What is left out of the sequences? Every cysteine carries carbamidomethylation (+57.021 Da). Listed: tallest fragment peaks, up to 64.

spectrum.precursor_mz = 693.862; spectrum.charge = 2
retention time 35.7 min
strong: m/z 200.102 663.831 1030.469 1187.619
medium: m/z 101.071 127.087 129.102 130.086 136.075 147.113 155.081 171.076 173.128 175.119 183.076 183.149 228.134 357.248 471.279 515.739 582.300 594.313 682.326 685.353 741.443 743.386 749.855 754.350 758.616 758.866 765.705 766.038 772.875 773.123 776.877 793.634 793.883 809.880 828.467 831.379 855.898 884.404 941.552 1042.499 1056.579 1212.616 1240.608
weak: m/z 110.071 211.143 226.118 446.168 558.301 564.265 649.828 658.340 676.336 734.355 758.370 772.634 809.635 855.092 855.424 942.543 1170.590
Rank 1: AQMDLSGRGNPIK (prob. 99%)
PTMs: none; Calculated monoisotopic mass: 1385.7085 Da; Explained intensity: 53%; Backbone bonds with an ion: 8 of 12; Species: Homo sapiens; Measured neutral mass: 1385.709 Da; Order not shown by the fragments: S6-N10
Assignments: {"y1": 147.113, "y3": 357.248, "y8": 828.467, "y9": 941.552, "y9(2+)": 471.279, "y10": 1056.579, "y11": 1187.619, "y11(2+)": 594.313, "y12(2+)": 658.340, "b2": 200.102, "b4": 446.168, "b10": 1030.469, "b10(2+)": 515.739, "b11(2+)": 564.265, "b12": 1240.608, "y1-H2O": 129.102, "y1-NH3": 130.086, "y11-NH3": 1170.590, "y12-NH3(2+)": 649.828, "b2-NH3": 183.076, "a12": 1212.616, "precursor-NH3(2+)": 685.353, "internal PI-CO": 183.149, "internal PI": 211.143, "imm. Q": 101.071}

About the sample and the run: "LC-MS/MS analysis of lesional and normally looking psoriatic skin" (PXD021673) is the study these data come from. Sample source (organism): Homo sapiens. Sample details: material: healthy skin; clinical group: healthy volunteer. Proteolytic enzyme: trypsin. Acquisition: HCD on Q Exactive.